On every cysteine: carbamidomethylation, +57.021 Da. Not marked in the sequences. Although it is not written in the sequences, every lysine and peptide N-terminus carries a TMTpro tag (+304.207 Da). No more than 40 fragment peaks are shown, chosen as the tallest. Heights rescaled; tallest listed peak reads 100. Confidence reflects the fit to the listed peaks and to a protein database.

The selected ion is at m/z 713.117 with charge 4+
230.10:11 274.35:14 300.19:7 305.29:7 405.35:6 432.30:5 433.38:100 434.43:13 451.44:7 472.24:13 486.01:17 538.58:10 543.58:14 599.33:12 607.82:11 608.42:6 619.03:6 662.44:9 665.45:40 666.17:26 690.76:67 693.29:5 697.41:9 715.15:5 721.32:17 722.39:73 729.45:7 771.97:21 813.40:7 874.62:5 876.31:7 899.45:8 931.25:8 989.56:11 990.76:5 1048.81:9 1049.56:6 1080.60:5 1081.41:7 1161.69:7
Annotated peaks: 451.44 [y1 +K], 538.58 [y2 +S], 486.01 [y3^2 +K], 543.58 [y4^2 +D], 665.45 [y6^2 +DE], 722.39 [y7^2 +I], 931.25 [y11^2], 1080.60 [y14^2 +PSD], 433.38 [b1 +Q], 690.76 [b3 +PC], 874.62 [b5 +PS], 989.56 [b6 +D], 1161.69 [b8 +GD], 405.35 [a1], 662.44 [a3], 434.43 [b1 13C]
Possible sequences:
  QPCPSDGDM(+15.99)VIDEDKSK - 99%
Chemical formula: C101[13C]21H200N24[15N]6O42S2; Theoretical neutral mass: 2848.4404 Da; Backbone bonds with an ion: 11 of 16; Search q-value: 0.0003; Stretches of unproven order: P2-C3, P4-S5, G7-D8, M9-V10, D12-E13

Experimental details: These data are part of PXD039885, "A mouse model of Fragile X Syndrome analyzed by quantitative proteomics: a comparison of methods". Material from Mus musculus was analysed. Cryopulverized cerebellum lysed by sonication, DTT/CAA, SP3 cleanup and on-bead Trypsin/LysC digestion; TMTpro labeling and high pH reverse phase fractionation; EASY-nLC 1200, 50 cm EASY-Spray column, Orbitrap Eclipse with MS2, SPS-MS3 or RTS-MS3 acquisition. Sample conditions: material: cerebellum; tmt mix: wild type and Fmr1 knockout. Enzyme: trypsin. Acquisition details: instrument Orbitrap Eclipse, fragmentation HCD. Low-resolution MS/MS; allow 0.5 m/z on fragment masses.